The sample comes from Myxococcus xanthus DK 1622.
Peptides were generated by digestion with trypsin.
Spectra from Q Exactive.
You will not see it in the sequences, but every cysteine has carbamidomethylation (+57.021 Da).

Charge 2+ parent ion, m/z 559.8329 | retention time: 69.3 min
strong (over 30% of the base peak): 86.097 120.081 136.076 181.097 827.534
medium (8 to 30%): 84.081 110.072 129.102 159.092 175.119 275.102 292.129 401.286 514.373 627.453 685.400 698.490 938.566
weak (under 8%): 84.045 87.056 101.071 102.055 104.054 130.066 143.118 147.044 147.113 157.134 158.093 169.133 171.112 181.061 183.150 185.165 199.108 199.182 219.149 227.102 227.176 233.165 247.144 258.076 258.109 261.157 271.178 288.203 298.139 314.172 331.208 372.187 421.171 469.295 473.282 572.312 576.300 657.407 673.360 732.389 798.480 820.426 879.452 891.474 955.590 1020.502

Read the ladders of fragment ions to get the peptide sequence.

For precursor m/z 559.8329 and charge 2+: neutral mass 1117.651 Da.

y ladder from the C-terminus, baseline water + proton = 19.018:
y1 175.119: +156.101 = R
y2 288.203: +113.084 = L/I
y3 401.286: +113.083 = L/I
y4 514.373: +113.087 = L/I
y5 627.453: +113.080 = L/I
y6 698.490: +71.037 = A
y7 827.534: +129.044 = E
y8 955.590: +128.056 = Q
Subtract the last y ion from the whole peptide (MH+): 163.07 = Y

Series: b; read from: N-terminus; start: a proton (1.007):
b2 292.129: +291.122 = a gap that may be Q + Y (this step gives no order)
b3 421.171: +129.042 = E

Answer: the peptide is YQEALILLR, with calculated mass 1117.650 Da. Caveat: nothing in these steps tells L from I.

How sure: 99%
Interpreted peaks: 175.119 y1, 288.203 y2, 401.286 y3, 514.373 y4, 627.453 y5, 698.490 y6, 827.534 y7, 955.590 y8, 292.129 b2, 421.171 b3, 158.093 y1-NH3, 271.178 y2-NH3, 938.566 y8-NH3, 469.295 y8-H2O 2+, 275.102 b2-NH3, 199.182 int LI-CO, 227.176 int LI, 258.109 int QE, 314.172 int EAL, 84.045 E-H2O immonium, 86.097 L/I immonium, 101.071 Q immonium, 102.055 E immonium, 136.076 Y immonium